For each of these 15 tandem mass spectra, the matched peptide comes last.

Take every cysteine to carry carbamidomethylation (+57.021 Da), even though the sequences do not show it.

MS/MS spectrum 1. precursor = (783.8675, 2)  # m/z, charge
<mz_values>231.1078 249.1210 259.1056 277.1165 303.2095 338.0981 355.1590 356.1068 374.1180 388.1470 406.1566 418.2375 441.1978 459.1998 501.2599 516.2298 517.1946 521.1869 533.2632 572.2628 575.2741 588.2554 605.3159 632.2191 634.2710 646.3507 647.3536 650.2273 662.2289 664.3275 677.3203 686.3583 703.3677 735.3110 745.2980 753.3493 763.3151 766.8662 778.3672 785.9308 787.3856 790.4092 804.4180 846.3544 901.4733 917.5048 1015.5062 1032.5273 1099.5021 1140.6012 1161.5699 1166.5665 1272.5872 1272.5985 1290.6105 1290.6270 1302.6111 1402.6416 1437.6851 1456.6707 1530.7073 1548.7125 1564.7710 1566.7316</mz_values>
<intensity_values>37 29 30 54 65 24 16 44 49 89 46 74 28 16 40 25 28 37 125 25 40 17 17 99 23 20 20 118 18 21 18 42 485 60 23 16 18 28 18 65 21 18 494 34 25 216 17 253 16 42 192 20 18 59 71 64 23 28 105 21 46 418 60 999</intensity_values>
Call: EFEEDLTGIDDRK [0.99]
Identified fragments: y(2) 303.21, y(3) 418.24, y(4) 533.26, y(5) 646.35, y(6) 703.37, y(7) 804.42, y(8) 917.50, y(9) 1032.53, y(10) 1161.57, y(11) 1290.61, y(12) 1437.69, b(2) 277.12, b(3) 406.16, b(5) 650.23, b(6) 763.32, y(7)-NH3 787.39, y(9)-NH3 1015.51, y(11)-H2O 1272.60, b(2)-H2O 259.11, b(3)-H2O 388.15, b(4)-H2O 517.19, b(5)-H2O 632.22, b(6)-H2O 745.30, b(7)-H2O 846.35, a(2) 249.12, a(6) 735.31, internal EED-H2O 356.11, internal EED 374.12, internal FEED 521.19

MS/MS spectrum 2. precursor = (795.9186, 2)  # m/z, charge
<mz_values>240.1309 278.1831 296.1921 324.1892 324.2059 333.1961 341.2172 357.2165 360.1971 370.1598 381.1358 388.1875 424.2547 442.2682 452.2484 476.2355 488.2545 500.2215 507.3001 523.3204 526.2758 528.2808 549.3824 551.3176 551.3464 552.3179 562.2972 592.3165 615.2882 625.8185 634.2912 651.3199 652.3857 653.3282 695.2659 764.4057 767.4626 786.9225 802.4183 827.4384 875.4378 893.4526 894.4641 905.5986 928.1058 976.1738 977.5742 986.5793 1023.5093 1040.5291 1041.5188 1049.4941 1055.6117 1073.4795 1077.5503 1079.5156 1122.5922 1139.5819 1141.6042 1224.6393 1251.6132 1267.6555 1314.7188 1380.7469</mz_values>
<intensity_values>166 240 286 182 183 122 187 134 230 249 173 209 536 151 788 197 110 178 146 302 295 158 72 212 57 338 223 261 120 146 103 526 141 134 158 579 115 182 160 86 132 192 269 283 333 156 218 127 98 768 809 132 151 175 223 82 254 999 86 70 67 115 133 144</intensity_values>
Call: (-17.03)-QVLQVFELYQNAR [0.99]
Identified fragments: y(3) 360.20, y(4) 488.25, y(5) 651.32, y(6) 764.41, y(7) 893.45, y(8) 1040.53, y(9) 1139.58, y(10) 1267.66, y(11) 1380.75, b(3) 324.19, b(4) 452.25, b(5) 551.32, b(7) 827.44, y(5)-NH3 634.29, y(7)-H2O 875.44, y(8)-NH3 1023.51, y(10)-NH3²⁺ 625.82, a(3) 296.19, a(4) 424.25, a(5) 523.32, prec-H2O²⁺ 786.92, internal VLQ 341.22

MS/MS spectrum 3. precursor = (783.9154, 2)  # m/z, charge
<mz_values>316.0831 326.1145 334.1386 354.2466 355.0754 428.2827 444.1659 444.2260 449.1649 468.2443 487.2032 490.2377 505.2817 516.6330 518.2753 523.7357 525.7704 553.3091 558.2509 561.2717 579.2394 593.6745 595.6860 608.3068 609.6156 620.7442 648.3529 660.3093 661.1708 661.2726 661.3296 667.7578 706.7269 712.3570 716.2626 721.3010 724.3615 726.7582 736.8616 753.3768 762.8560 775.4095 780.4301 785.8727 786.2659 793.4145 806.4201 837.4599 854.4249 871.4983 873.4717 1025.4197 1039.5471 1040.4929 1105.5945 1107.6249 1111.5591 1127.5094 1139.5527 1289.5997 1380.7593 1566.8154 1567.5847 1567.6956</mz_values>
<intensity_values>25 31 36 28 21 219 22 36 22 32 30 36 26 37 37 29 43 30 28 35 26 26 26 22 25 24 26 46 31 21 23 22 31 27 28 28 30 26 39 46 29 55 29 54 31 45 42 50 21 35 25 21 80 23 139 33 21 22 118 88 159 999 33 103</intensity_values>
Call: ADFKPHQESVPIAK [0.90]
Identified fragments: y(4) 428.28, y(8) 871.50, y(10) 1105.59, y(10)²⁺ 553.31, y(12) 1380.76, b(3) 334.14, b(9) 1040.49, b(10) 1139.55, b(4)-H2O 444.23, b(10)-H2O²⁺ 561.27, a(10) 1111.56, prec-NH3²⁺ 775.41

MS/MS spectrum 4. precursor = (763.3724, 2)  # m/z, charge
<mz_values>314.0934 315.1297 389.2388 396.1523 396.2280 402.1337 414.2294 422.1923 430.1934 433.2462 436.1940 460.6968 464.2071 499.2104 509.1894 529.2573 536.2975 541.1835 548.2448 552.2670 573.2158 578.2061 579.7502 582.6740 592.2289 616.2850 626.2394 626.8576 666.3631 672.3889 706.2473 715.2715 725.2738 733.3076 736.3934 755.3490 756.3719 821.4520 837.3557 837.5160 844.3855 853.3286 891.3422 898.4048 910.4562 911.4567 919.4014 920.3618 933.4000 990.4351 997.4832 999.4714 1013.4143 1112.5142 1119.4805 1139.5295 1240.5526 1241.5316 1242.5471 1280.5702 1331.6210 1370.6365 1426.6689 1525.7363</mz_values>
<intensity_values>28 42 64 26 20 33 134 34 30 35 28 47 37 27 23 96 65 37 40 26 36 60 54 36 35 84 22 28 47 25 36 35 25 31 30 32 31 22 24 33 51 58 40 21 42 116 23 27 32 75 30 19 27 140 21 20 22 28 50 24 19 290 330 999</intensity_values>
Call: VGKEDSSSAEFLEK [0.99]
Identified fragments: y(3) 389.24, y(4) 536.30, y(6) 736.39, y(8) 910.46, y(9) 997.48, y(10) 1112.51, y(11) 1241.53, y(13) 1426.67, b(4) 414.23, b(5) 529.26, b(6) 616.29, b(10) 990.44, y(10)-NH3²⁺ 548.24, b(4)-H2O 396.23, b(9)-H2O²⁺ 422.19, b(11)-H2O 1119.48, prec 1525.74, internal GKED 430.19

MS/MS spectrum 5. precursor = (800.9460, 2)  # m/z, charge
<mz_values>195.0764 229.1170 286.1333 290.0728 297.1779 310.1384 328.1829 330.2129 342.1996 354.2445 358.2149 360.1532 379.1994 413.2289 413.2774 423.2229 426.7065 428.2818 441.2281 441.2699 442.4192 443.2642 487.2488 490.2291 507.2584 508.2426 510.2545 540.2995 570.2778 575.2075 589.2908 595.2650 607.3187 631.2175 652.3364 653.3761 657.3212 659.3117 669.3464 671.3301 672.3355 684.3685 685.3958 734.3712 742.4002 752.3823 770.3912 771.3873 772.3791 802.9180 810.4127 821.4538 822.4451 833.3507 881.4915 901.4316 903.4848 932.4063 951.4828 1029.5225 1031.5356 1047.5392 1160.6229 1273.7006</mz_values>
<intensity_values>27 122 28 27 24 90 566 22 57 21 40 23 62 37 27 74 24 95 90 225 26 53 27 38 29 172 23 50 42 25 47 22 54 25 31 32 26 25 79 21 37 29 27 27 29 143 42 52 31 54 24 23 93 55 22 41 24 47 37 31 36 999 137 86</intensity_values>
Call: DLVLIPETLVETMK [0.99]
Identified fragments: y(3) 379.20, y(4) 508.24, y(5) 607.32, y(7) 821.45, y(9) 1047.54, y(10) 1160.62, y(11) 1273.70, b(2) 229.12, b(3) 328.18, b(4) 441.27, b(8) 881.49, y(4)-H2O 490.23, y(5)-H2O 589.29, y(9)-H2O 1029.52, a(4) 413.28, internal LVE 342.20, internal PETLV 540.30, internal PETLVE 669.35

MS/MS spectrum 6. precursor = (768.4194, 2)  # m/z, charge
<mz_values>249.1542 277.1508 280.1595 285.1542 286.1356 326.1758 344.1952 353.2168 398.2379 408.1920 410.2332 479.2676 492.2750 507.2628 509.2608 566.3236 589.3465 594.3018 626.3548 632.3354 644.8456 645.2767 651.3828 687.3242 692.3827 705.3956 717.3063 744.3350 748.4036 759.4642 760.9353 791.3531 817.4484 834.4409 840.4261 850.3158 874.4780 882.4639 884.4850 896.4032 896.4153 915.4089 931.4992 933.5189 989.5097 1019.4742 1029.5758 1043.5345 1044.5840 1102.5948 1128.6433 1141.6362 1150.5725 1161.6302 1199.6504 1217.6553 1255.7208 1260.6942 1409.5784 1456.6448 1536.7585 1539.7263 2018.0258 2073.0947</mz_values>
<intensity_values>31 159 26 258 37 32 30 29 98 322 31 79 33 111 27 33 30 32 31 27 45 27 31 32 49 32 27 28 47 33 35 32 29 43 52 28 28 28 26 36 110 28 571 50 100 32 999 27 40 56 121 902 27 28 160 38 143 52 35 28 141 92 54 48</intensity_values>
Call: YLMVPALQGALTMK [0.90]
Identified fragments: y(7) 748.40, y(10) 1029.58, y(11) 1128.64, b(2) 277.15, b(3) 408.19, b(4) 507.26, a(4) 479.27

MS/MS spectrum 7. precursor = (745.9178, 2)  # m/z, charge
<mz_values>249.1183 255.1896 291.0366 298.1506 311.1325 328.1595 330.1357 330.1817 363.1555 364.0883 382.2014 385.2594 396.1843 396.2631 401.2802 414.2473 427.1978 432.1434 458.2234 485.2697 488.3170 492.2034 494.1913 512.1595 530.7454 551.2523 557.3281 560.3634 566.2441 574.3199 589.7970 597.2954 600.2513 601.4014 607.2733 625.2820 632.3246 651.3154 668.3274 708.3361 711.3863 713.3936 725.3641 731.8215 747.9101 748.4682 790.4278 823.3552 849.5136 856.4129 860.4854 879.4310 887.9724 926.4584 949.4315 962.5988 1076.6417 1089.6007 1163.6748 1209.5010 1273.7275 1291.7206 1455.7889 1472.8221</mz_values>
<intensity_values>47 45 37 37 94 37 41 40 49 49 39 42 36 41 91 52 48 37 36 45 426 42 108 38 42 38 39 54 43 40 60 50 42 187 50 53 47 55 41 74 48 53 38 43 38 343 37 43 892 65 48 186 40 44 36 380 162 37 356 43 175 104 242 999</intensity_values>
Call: QAQSNLTFLSILR [0.99]
Identified fragments: y(3) 401.28, y(4) 488.32, y(5) 601.40, y(6) 748.47, y(7) 849.51, y(8) 962.60, y(9) 1076.64, y(10) 1163.67, y(11) 1291.72, b(3) 328.16, y(11)-H2O 1273.73, b(3)-NH3 311.13

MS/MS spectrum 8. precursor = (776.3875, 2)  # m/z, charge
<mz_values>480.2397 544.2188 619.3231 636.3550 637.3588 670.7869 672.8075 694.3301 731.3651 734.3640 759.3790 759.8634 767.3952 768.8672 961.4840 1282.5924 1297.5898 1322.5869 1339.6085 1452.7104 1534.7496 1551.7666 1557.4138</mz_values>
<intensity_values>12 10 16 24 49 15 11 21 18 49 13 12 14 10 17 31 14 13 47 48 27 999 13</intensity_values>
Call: VIGSGCNLDSARFR [0.90]
Identified fragments: y(5) 636.36, y(11) 1282.59, y(12) 1339.61, y(13) 1452.71, y(5)-NH3 619.32, y(6)-NH3 734.36, y(8)-NH3 961.48, y(12)-NH3 1322.59, prec-H2O²⁺ 767.40, prec 1551.77

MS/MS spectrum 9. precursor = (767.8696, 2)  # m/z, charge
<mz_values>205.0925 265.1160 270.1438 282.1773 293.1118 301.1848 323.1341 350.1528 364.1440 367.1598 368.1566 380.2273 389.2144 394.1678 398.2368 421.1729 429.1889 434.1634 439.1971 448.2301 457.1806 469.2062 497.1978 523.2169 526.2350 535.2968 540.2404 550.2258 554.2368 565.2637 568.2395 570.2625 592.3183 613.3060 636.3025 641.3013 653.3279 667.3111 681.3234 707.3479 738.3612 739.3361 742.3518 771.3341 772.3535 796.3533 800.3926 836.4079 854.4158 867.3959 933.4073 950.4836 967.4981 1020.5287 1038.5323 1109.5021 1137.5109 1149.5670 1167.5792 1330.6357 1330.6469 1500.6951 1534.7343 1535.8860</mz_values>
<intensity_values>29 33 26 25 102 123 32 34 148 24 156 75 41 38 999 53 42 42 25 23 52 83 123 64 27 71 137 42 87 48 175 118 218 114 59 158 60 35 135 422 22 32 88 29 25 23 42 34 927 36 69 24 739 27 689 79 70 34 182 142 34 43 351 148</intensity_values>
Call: GFYEALFDGHPPGK [0.99]
Identified fragments: y(3) 301.18, y(4) 398.24, y(5) 535.30, y(6) 592.32, y(7) 707.35, y(8) 854.42, y(9) 967.50, y(10) 1038.53, y(11) 1167.58, y(12) 1330.65, b(3) 368.16, b(4) 497.20, b(5) 568.24, b(6) 681.32, b(10) 1137.51, y(4)-H2O 380.23, y(8)-H2O 836.41, y(9)-NH3 950.48, y(10)-H2O 1020.53, y(11)-H2O 1149.57, b(3)-H2O 350.15, b(5)-H2O 550.23, a(4) 469.21, a(5) 540.24, a(6) 653.33, a(10) 1109.50, prec 1534.73, internal YE-CO 265.12, internal YE 293.11, internal FDGH 457.18

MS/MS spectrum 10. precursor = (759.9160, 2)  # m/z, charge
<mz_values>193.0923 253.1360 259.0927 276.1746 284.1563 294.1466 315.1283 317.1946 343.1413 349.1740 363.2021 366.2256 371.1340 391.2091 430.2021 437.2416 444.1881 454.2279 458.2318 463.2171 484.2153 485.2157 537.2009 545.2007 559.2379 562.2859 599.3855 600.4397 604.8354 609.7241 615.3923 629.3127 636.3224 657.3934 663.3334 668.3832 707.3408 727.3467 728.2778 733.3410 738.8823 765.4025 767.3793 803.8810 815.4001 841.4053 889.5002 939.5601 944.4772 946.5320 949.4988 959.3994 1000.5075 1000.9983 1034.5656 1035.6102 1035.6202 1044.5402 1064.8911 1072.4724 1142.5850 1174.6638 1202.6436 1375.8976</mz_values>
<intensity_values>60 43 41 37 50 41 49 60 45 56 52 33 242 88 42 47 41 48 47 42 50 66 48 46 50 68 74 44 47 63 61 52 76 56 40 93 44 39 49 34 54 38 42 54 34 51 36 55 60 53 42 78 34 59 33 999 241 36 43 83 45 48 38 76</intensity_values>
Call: (-17.03)-QVCIPPELPELLK [0.90]
Identified fragments: y(5) 599.39, y(9) 1035.61, b(3) 371.13, b(4) 484.22, a(3) 343.14, internal IPPE 437.24, internal PPELPE 663.33

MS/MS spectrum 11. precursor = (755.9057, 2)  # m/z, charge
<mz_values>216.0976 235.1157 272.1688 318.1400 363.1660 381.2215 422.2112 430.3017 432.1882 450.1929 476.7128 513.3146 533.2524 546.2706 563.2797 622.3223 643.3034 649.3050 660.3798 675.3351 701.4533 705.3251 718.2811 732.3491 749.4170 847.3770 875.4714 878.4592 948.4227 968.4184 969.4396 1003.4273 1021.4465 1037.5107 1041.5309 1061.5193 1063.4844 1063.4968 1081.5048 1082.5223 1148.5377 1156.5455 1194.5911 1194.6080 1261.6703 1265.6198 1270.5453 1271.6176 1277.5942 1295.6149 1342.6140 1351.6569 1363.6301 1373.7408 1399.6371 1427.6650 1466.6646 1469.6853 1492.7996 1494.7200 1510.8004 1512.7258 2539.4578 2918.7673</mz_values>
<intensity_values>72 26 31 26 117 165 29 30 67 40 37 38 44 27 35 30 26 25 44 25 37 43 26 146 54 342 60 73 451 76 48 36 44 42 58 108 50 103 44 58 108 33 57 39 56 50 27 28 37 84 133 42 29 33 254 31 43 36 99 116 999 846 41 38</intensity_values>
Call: HLGNQMEASLLAVK [0.90]
Identified fragments: y(4) 430.30, y(7) 701.45, y(13) 1373.74, b(4) 422.21, b(9) 968.42, b(10) 1081.50, b(11) 1194.59, b(12) 1265.62, y(12)-NH3²⁺ 622.32, b(5)-NH3 533.25, b(8)-H2O²⁺ 432.19, b(10)-H2O 1063.50, prec 1510.80

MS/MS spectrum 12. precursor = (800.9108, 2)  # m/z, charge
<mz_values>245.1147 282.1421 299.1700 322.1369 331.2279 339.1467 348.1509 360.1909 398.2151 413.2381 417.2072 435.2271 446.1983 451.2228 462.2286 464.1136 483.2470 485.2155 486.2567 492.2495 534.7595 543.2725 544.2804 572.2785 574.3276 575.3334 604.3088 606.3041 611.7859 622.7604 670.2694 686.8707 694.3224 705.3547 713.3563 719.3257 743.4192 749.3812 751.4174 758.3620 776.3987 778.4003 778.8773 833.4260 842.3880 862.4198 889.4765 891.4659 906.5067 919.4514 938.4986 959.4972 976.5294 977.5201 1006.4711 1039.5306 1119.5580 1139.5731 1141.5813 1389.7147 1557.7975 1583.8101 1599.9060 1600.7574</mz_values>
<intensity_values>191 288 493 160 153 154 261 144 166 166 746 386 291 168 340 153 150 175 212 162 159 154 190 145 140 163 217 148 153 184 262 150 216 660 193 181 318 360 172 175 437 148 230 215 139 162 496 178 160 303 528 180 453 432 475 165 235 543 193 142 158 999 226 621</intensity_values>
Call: QGLYYSLAMAQDIK [0.99]
Identified fragments: y(5) 574.33, y(6) 705.35, y(7) 776.40, y(8) 889.48, y(9) 976.53, y(10) 1139.57, b(3) 299.17, b(4) 462.23, y(4)-NH3 486.26, y(9)-NH3 959.50, b(3)-NH3 282.14, b(6)-H2O 694.32

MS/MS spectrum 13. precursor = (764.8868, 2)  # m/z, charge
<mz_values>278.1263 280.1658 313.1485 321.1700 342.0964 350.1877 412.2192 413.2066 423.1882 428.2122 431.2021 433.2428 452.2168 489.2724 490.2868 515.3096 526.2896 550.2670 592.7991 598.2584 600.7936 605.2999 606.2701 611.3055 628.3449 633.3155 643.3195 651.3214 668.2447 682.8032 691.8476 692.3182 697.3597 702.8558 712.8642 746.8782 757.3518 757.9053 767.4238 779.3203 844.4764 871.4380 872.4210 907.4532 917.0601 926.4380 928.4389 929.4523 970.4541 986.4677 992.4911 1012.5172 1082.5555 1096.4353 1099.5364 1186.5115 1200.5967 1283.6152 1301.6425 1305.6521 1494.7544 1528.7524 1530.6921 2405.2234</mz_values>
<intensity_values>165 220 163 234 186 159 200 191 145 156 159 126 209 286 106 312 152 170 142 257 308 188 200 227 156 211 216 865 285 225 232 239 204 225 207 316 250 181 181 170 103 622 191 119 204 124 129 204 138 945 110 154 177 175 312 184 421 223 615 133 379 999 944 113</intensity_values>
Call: NITTIDSGTHLNSR [0.90]
Identified fragments: y(4) 489.27, y(8) 871.44, y(9) 986.47, y(10) 1099.54, y(11) 1200.60, y(11)²⁺ 600.79, y(12) 1301.64, y(12)²⁺ 651.32, y(12)-H2O 1283.62, b(4)-H2O 412.22, b(4)-NH3 413.21, b(5)-NH3 526.29

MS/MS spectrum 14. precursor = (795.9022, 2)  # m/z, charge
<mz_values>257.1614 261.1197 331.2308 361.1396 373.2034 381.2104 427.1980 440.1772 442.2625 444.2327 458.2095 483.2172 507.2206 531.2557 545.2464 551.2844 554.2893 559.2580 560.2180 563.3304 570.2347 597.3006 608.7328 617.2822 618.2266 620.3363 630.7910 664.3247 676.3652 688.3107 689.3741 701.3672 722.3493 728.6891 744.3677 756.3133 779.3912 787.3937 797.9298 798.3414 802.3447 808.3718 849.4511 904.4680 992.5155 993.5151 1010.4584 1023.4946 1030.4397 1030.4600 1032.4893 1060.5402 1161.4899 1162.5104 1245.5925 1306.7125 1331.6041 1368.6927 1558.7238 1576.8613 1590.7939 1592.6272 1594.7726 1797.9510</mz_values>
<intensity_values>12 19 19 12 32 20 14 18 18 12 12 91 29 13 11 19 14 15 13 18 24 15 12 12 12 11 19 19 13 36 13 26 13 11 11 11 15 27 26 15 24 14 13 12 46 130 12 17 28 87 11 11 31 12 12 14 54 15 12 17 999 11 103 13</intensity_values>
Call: RWTDENIDMVALK [0.90]
Identified fragments: y(3) 331.23, y(6) 676.37, b(3) 444.23, b(4) 559.26, b(5) 688.31, b(6) 802.34, b(8) 1030.46, b(9) 1161.49, b(10)²⁺ 630.79, b(11) 1331.60, b(8)-NH3²⁺ 507.22, prec-NH3²⁺ 787.39, prec 1590.79

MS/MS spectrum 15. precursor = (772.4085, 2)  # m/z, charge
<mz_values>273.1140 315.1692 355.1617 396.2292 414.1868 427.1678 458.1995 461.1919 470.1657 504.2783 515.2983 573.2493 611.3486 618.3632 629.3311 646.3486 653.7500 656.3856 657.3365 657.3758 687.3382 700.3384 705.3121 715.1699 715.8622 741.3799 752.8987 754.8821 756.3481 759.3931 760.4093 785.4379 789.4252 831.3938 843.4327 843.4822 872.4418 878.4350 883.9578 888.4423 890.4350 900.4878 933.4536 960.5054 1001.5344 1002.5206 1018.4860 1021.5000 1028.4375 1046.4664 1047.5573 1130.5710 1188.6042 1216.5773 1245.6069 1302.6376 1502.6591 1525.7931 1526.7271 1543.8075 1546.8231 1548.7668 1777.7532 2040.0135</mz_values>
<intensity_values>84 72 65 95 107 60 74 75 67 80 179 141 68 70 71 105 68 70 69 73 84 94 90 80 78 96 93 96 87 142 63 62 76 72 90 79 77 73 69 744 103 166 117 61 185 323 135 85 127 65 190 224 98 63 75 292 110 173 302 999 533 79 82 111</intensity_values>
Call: LKDWIENLEIDR [0.90]
Identified fragments: y(6) 759.39, y(7) 888.44, y(8) 1001.53, y(10) 1302.64, y(11)²⁺ 715.86, b(5) 656.39, y(2)-NH3 273.11, y(6)-H2O 741.38, prec 1543.81

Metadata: In terms of species, the sample is from Mus musculus. Protein cleavage by trypsin. For these measurements the instrument was timsTOF Pro. Processing: isotope clusters collapsed and converted to charge 1; other peaks left as measured.